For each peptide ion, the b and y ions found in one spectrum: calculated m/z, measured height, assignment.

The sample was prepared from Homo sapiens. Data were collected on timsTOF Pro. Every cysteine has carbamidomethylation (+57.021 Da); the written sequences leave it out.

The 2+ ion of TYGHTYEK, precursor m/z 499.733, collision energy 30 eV
	m/z:439.22 intensity:0.58 assignment:y(3)
	m/z:459.20 intensity:0.81 assignment:b(4)
	m/z:540.27 intensity:0.49 assignment:y(4)
	m/z:560.25 intensity:0.52 assignment:b(5)
	m/z:677.33 intensity:0.43 assignment:y(5)
	m/z:723.31 intensity:0.45 assignment:b(6)
	m/z:734.35 intensity:1.00 assignment:y(6)
	m/z:852.35 intensity:0.24 assignment:b(7)
	m/z:897.41 intensity:0.46 assignment:y(7)

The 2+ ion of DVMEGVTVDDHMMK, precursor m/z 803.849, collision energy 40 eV
	m/z:215.10 intensity:0.53 assignment:b(2)
	m/z:546.25 intensity:0.40 assignment:y(4)
	m/z:631.28 intensity:1.00 assignment:b(6)
	m/z:661.28 intensity:0.73 assignment:y(5)
	m/z:875.38 intensity:0.37 assignment:y(7)
	m/z:976.42 intensity:0.45 assignment:y(8)
	m/z:1075.49 intensity:0.21 assignment:y(9)
	m/z:1132.51 intensity:0.40 assignment:y(10)
	m/z:1198.50 intensity:0.43 assignment:b(11)
	m/z:1261.56 intensity:0.36 assignment:y(11)

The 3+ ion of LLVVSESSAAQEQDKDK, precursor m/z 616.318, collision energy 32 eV
	m/z:326.24 intensity:0.62 assignment:b(3)
	m/z:390.23 intensity:0.74 assignment:y(3)
	m/z:505.26 intensity:0.43 assignment:y(4)
	m/z:560.27 intensity:0.91 assignment:y(10)^2
	m/z:668.30 intensity:0.70 assignment:y(12)^2
	m/z:711.82 intensity:0.59 assignment:y(13)^2
	m/z:761.35 intensity:0.62 assignment:y(14)^2
	m/z:762.36 intensity:0.51 assignment:y(6)
	m/z:810.89 intensity:0.88 assignment:y(15)^2
	m/z:867.43 intensity:1.00 assignment:y(16)^2
	m/z:890.42 intensity:0.28 assignment:y(7)
	m/z:961.46 intensity:0.26 assignment:y(8)
	m/z:1032.50 intensity:0.15 assignment:y(9)
	m/z:1119.53 intensity:0.47 assignment:y(10)
	m/z:1206.56 intensity:0.47 assignment:y(11)
	m/z:1422.63 intensity:0.41 assignment:y(13)